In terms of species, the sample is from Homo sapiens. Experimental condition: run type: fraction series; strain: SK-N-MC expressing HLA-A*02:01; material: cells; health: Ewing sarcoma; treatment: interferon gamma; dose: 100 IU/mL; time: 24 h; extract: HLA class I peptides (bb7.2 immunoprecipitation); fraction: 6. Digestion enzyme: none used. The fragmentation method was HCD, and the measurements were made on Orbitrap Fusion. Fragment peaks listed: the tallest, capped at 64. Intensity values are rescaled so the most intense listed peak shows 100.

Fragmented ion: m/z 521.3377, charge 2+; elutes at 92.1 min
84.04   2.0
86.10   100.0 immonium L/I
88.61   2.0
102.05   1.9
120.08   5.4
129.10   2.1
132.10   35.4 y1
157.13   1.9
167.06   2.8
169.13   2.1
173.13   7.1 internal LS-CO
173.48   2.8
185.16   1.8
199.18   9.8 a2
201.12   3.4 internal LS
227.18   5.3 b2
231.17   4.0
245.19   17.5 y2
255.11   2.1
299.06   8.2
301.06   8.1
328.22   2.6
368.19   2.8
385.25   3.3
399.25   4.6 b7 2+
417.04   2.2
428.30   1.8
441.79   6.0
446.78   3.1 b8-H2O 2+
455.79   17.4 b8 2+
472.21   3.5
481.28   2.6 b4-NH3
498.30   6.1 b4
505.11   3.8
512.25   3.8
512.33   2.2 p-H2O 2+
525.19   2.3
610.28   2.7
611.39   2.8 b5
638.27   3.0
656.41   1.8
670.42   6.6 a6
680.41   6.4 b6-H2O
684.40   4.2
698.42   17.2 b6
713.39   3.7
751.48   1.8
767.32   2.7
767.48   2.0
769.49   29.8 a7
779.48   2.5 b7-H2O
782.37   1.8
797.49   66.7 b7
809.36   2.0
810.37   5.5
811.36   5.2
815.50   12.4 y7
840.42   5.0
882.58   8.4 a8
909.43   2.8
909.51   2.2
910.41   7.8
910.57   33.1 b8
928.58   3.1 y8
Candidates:
* LLDRLSVLL	very high
Molecular formula: C48H88N12O13
Cleavages seen: 7 of 8
Residues whose order the peaks leave open: D3-R4